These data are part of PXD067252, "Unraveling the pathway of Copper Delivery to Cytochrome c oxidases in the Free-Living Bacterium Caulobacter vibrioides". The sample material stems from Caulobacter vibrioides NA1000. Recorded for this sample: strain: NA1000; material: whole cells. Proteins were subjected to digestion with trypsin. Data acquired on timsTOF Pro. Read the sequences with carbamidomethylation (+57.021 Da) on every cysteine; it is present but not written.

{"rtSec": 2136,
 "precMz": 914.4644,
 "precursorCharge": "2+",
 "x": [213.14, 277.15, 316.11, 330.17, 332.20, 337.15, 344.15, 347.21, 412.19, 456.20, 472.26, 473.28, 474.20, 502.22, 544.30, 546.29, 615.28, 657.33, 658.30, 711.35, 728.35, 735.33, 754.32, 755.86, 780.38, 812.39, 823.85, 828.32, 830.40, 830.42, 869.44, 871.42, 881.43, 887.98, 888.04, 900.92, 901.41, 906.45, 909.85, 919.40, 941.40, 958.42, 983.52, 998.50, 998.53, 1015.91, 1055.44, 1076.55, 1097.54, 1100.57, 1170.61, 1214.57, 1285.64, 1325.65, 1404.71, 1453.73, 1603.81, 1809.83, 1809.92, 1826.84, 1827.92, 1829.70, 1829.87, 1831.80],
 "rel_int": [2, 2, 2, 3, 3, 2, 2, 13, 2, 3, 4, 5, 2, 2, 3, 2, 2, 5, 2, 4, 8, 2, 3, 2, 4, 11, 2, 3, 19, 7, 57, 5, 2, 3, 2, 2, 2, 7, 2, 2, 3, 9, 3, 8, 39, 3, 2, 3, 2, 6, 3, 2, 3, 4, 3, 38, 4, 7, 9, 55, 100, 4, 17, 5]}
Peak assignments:
- parent, 1827.92
- y9, 998.53
- y14, 1453.73
- b9, 830.40
- b9-H2O, 812.39
- y4, 473.28
- b8-H2O, 711.35
- y12, 1285.64
- y11, 1170.61
Best hit: GLGFPADATPPTTEAVQR
Assignment confidence: 90%
Alternatives: none
Modified residues: none
Molecular formula: C80H126N22O27
Error: -1.1 ppm
Matched intensity: 41%
Backbone bonds with an ion: 5 of 17
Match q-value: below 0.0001
Organism: Caulobacter vibrioides
Stretches of unproven order: G1-F4, P5-A6, A8-T9, P10-E14, A15-R18
Further peaks fit a co-eluting peptide: WEGELDDIPPEGEAAKA, charge 2, m/z 913.92; its peaks: y6 546.29, y9 869.44, b8 958.42, y13 1325.65